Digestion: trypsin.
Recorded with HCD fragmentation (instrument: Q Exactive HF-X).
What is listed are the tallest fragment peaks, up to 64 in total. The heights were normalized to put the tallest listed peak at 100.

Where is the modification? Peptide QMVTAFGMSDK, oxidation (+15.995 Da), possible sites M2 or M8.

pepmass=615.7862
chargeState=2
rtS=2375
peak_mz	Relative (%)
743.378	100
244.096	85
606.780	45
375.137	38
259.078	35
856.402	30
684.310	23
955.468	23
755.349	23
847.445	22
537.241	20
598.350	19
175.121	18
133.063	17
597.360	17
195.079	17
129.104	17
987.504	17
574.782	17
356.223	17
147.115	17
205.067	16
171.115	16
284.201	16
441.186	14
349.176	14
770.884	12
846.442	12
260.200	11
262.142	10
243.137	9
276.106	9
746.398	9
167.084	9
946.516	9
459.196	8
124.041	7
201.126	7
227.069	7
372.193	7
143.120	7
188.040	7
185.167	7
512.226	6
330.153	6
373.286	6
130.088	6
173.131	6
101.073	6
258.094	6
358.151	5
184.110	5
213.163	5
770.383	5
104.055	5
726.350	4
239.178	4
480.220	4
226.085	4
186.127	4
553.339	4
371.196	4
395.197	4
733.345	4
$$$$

Position of the modification: M2. Written out: QM[Oxidation]VTAFGMSDK. ion(s): y6 at 684.310, y8 at 856.402 and y9 at 955.468 | fits: M2 | does not fit: M8.

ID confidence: 0.99
Annotated peaks:
* 101.073 = a1
* 104.055 = Imm-M
* 129.104 = y1-H2O
* 130.088 = y1-NH3
* 147.115 = y1
* 258.094 = b2-H2O
* 259.078 = b2-NH3
* 262.142 = y2
* 276.106 = b2
* 349.176 = y3
* 358.151 = b3-NH3
* 459.196 = b4-NH3
* 480.220 = y4
* 537.241 = y5
* 606.780 = parent-H2O++
* 684.310 = y6
* 733.345 = b7-H2O
* 755.349 = y7
* 856.402 = y8
* 955.468 = y9